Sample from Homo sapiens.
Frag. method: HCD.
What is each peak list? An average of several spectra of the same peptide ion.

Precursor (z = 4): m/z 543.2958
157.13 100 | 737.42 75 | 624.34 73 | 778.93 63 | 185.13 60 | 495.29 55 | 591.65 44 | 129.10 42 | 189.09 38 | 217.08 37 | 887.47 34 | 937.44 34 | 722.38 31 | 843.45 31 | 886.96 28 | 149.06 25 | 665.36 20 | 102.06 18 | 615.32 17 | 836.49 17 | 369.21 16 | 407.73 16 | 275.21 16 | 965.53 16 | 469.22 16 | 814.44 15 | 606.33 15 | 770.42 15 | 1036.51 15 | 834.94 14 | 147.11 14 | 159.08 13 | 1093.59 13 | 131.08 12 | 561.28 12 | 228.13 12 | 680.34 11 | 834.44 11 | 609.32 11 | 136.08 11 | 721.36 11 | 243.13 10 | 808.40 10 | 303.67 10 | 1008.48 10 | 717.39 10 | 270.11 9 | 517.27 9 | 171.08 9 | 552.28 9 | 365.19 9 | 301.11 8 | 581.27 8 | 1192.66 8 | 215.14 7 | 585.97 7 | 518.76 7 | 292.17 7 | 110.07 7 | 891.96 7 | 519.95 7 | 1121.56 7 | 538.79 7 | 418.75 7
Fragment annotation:
102.06 → immonium E
110.07 → immonium H
129.10 → y1-18
131.08 → internal-AS-28
136.08 → immonium Y
147.11 → y1
157.13 → internal-LA-28
159.08 → internal-AS
185.13 → internal-LA
189.09 → internal-SE-28
215.14 → internal-EL-28
217.08 → internal-SE
228.13 → internal-LN
243.13 → internal-EL
275.21 → y2
292.17 → internal-YK
303.67 → y5-18^2
365.19 → internal-LNH
369.21 → y6^2
418.75 → y7^2
495.29 → y4
538.79 → prec-18^4
591.65 → y15^3
606.33 → y5-18
615.32 → y16^3
624.34 → y5
665.36 → y11^2
722.38 → y12^2
737.42 → y6
770.42 → y13-17^2
778.93 → y13^2
834.44 → y14-18^2
834.94 → y14-18^2+i
836.49 → y7
843.45 → y14^2
886.96 → y15^2
887.47 → y15^2+i
965.53 → y8
1093.59 → y9
1192.66 → y10
Best candidate: GRLASELNHVQEVLEGYKK
Match probability: 99%
Monoisotopic mass: 2169.1542 Da
Bonds covered: 15 of 18
Order taken from the database: G1-L3, G16-Y17